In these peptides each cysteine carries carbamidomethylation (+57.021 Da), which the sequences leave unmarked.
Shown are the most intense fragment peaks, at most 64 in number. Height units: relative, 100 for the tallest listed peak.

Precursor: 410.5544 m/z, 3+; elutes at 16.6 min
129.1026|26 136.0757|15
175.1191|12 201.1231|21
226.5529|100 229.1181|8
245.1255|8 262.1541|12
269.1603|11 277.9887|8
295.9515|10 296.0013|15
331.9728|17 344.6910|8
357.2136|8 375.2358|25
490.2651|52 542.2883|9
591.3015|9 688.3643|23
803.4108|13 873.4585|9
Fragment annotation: 175.1191 = y1+; 201.1231 = a2+; 229.1181 = b2+; 245.1255 = y2-NH3+; 262.1541 = y2+; 344.6910 = y6++; 357.2136 = b3+; 375.2358 = y3+; 490.2651 = y4+; 542.2883 = b5+; 591.3015 = y5+; 688.3643 = y6+; 873.4585 = y8+
Leading candidate: VEKANPTDISR
Confidence in the match: 99%
Not ruled out: none
Formula: C51H88N16O19 | Calculated mass: 1228.6412 Da | Matched intensity: 49% | From protein: pullulanase (pulA, Q9XDB5) | Residues: 175-185 | Observed mass: 1228.641 Da | Order not fixed by the main ion series: V1-E2, A4-N5

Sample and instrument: Sample conditions: organism: Fervidobacterium sp; strain: DSM 21710; genome: CP126500. Digestion protease: trypsin. The measurements were made on Orbitrap Exploris 480.